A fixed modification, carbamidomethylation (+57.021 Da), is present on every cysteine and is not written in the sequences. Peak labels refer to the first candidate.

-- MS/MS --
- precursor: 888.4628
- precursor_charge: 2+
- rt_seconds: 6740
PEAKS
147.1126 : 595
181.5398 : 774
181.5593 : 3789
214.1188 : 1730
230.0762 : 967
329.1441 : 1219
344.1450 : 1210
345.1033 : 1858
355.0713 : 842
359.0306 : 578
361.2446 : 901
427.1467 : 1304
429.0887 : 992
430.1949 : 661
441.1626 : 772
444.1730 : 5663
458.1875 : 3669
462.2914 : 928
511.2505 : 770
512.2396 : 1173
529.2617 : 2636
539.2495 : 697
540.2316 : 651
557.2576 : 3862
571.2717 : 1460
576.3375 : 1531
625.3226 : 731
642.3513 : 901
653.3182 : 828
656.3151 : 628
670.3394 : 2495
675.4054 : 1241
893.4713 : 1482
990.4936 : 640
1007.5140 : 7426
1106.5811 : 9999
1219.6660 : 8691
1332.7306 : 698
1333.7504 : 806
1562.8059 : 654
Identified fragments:
147.1126 → y1
361.2446 → y3
462.2914 → y4
576.3375 → y5
675.4054 → y6
893.4713 → y7
1007.5140 → y8
1106.5811 → y9
1219.6660 → y10
1562.8059 → y13
214.1188 → b2
329.1441 → b3
444.1730 → b4
557.2576 → b5
670.3394 → b6
990.4936 → y8-NH3
427.1467 → b4-NH3
539.2495 → b5-H2O
540.2316 → b5-NH3
653.3182 → b6-NH3
529.2617 → a5
230.0762 → int. ND
344.1450 → int. DDI
345.1033 → int. NDD
458.1875 → int. NDDI
Assignment: VNDDIIVNW[Dioxidation]VNTTLK
Confidence: strong
Modified residues: dioxidation on W9; Chemical formula: C78H126N20O27; Monoisotopic mass: 1774.9101 Da; Intensity explained: 80%; Protein's organism: Mus musculus; Neutral mass: 1774.911 Da; Residues the ladder does not order: V1-N2, T13-L14

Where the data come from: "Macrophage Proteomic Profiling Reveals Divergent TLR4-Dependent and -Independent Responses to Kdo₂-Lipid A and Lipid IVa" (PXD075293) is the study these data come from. Sample: Mus musculus. Sample details: strain: immortalized bone-marrow-derived macrophages (iBMDM); material: cells; genotype: wild type; treatment: Pam3CSK4 priming then transfected Kdo2-lipid A (double stimulation); time: 6 h priming then 24 h transfection. Proteins were cut into peptides with trypsin. The measurements used LTQ Orbitrap Elite as the mass spectrometer and HCD for fragmentation.